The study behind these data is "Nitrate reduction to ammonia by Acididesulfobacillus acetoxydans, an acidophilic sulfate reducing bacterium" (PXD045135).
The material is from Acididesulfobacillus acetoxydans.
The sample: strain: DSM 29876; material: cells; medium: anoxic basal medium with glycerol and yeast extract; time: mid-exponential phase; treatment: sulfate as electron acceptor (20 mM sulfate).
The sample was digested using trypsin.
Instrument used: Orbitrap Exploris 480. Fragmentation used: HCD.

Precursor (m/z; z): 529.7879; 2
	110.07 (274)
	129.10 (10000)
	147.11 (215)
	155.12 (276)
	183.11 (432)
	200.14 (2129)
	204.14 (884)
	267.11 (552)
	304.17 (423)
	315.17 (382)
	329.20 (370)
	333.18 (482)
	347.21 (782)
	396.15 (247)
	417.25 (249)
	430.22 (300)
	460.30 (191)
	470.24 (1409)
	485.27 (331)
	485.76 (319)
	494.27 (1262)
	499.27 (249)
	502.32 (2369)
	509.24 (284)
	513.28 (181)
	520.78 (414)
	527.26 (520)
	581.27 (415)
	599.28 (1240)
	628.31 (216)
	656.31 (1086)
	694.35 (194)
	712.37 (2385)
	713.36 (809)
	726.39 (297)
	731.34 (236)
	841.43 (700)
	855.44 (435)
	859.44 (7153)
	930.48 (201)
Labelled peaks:
147.11: y1 +K
204.14: y2 +G
333.18: y3 +E
470.24: y4 +H
599.28: y5 +E
712.37: y6 +L
859.44: y7 +F
430.22: y7 2+
494.27: y8 2+ +K
200.14: b2 +AK
347.21: b3 +F
460.30: b4 +L
726.39: b6 +EH
855.44: b7 +E
129.10: y1-H2O
315.17: y3-H2O
581.27: y5-H2O
694.35: y6-H2O
841.43: y7-H2O
485.76: y8-NH3 2+
183.11: b2-NH3
329.20: b3-H2O
520.78: precursor-H2O 2+
267.11: internal EH
396.15: internal EHE
509.24: internal LEHE
527.26: internal FLEH
110.07: immonium H
Call: AKFLEHEGK
Chance of being right: 99%
Modifications: none
Theoretical neutral mass: 1057.5556 Da
Mass error: +5.3 ppm
Cleavages seen: 8 of 8
Species: Acididesulfobacillus acetoxydans
Observed mass: 1057.561 Da